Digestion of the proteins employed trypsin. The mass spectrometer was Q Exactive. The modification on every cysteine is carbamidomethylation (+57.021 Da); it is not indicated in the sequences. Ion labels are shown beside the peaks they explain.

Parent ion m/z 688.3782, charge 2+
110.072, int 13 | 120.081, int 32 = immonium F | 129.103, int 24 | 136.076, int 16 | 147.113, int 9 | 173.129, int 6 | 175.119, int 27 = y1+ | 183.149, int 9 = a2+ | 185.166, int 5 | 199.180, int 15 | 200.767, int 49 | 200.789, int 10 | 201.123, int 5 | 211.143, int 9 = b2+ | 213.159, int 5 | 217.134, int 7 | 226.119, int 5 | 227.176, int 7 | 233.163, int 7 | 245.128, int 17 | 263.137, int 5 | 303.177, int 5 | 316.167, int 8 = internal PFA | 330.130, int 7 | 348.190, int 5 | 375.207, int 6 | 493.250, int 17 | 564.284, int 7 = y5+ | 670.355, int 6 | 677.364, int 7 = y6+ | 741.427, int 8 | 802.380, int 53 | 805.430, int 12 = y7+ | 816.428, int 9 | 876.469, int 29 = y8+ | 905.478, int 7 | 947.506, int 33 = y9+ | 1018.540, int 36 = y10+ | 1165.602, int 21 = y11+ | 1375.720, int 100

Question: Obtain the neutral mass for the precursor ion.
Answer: Subtract 1.00728 from the m/z and multiply the result by 2: 1374.742 Da.

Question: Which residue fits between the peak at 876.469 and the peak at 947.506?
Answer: The peaks are 71.037 apart, matching alanine (A) with residue mass 71.037.

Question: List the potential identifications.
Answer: LPFAAAQIGNAFR 99%